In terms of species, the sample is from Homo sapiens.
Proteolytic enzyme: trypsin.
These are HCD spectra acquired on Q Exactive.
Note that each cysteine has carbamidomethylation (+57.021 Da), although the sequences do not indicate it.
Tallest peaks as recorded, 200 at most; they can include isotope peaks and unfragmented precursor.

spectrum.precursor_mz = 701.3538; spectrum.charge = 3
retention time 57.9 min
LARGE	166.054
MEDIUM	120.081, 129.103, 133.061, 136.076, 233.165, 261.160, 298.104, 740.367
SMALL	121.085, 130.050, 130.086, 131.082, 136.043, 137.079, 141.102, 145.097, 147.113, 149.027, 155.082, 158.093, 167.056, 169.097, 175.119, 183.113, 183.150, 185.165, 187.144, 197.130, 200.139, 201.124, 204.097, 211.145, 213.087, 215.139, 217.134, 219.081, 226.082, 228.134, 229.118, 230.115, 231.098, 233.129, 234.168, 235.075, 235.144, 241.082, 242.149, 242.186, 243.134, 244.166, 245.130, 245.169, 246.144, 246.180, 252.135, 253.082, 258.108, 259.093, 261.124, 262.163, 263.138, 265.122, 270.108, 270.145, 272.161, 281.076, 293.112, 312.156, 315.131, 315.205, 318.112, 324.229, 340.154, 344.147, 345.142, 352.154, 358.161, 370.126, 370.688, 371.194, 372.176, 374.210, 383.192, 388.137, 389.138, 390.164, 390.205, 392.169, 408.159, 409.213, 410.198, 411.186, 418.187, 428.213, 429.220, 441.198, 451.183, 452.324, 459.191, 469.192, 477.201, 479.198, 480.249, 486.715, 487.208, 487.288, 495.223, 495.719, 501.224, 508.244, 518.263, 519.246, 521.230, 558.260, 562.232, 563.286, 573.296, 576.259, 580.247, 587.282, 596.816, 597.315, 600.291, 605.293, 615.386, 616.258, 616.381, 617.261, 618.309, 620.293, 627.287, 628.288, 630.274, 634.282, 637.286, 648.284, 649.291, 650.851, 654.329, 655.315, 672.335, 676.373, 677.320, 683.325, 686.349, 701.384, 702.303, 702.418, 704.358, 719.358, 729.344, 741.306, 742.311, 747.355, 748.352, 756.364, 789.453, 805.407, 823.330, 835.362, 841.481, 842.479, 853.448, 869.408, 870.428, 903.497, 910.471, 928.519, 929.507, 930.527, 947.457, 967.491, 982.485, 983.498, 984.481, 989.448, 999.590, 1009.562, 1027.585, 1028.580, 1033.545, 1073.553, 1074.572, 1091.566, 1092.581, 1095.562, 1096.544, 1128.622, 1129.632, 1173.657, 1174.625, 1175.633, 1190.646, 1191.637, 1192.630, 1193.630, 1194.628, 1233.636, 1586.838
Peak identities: imm. F 120.081; imm. F isotope 121.085; imm. Y 136.076; imm. Y isotope 137.079; y1 166.054; y1 isotope 167.056; internal PL-CO 183.150; y2-CH4SO 201.124; internal PL 211.145; internal LE-CO 215.139; internal EV 229.118; internal EE-CO 231.098; internal YP-CO 233.129; a2 233.165; a2 isotope 234.168; internal VY-CO 235.144; internal EE-H2O 241.082; internal LK 242.186; internal LE 243.134; internal EE 259.093; internal YP 261.124; b2 261.160; b2 isotope 262.163; internal VY 263.138; y2 265.122; internal YE 293.112; internal PLL 324.229; internal EEV-H2O 340.154; y3 352.154; internal EEV 358.161; internal EEE-H2O 370.126; internal LEE 372.176; internal YPL 374.210; internal EEE 388.137; internal EEE isotope 389.138; internal PYE 390.164; b3 390.205; internal PLLK 452.324; internal PYES 477.201; internal YPLL 487.288; internal KPYE 518.263; b4 519.246; y10++ 596.816; y10++ isotope 597.315; a5 620.293; b5-H2O 630.274; b5 648.284; b5 isotope 649.291; a6 719.358; b6-H2O 729.344; y6 741.306; y6 isotope 742.311; b6 747.355; b6 isotope 748.352; y7-CH4SO 805.407; y7 869.408; b15-H2O++ 910.471; y8 982.485; y8 isotope 983.498; y10-H2O 1174.625; y10-H2O isotope 1175.633; y10 1192.630; y10 isotope 1193.630; y10 2nd isotope 1194.628; b10 1233.636
Rank 1: FLEEEVYPLLKPYESVM[Oxidation] (secure, 99%)
Mods: oxidation on M17 | Chemical formula: C99H148N18O30S | Calculated mass: 2101.0329 Da | Precursor mass error: +3.1 ppm | Share of listed intensity explained: 53% | Bond coverage: 12 of 16 | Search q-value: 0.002 | Taxon: Homo sapiens | Precursor neutral mass: 2101.040 Da | Cleavage: one end was not made by the enzyme